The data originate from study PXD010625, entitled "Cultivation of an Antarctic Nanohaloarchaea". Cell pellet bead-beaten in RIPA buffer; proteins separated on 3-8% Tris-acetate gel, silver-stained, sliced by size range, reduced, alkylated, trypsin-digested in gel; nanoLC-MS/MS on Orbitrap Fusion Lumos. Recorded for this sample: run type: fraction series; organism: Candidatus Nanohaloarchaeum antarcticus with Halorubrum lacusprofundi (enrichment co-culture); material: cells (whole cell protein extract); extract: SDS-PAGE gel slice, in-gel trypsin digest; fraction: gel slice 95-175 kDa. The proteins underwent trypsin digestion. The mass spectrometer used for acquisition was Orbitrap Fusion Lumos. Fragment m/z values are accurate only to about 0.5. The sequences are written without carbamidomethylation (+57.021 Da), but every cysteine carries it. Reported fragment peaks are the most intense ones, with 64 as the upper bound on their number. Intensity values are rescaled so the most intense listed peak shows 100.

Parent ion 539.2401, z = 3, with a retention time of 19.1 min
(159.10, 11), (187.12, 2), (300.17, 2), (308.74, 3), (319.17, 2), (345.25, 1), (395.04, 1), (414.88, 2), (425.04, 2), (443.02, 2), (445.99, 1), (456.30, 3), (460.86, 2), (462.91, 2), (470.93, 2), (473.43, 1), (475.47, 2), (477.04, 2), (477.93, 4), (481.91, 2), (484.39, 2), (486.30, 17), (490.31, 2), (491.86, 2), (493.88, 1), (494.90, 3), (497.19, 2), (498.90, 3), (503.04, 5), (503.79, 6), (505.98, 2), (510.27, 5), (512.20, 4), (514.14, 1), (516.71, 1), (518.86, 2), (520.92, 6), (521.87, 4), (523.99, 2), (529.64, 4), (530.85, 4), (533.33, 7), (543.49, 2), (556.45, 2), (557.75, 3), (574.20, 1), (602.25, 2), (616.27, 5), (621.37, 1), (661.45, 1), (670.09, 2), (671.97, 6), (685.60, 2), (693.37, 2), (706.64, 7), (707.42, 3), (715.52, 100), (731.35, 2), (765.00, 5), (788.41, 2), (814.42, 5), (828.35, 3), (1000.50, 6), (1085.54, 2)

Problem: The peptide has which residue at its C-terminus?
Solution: R (arginine).

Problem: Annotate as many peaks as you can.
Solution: a2 at 159.10; b2 at 187.12; y5^2 at 308.74; y4 at 456.30; y8^2 at 494.90; y5 at 616.27; y11^2 at 671.97; y12^2 at 715.52; y13^2 at 765.00; b7 at 788.41; y7 at 828.35; b9 at 1000.50; y9 at 1085.54

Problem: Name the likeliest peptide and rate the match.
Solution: SVSTRPCPDCHGSR
How sure: 99%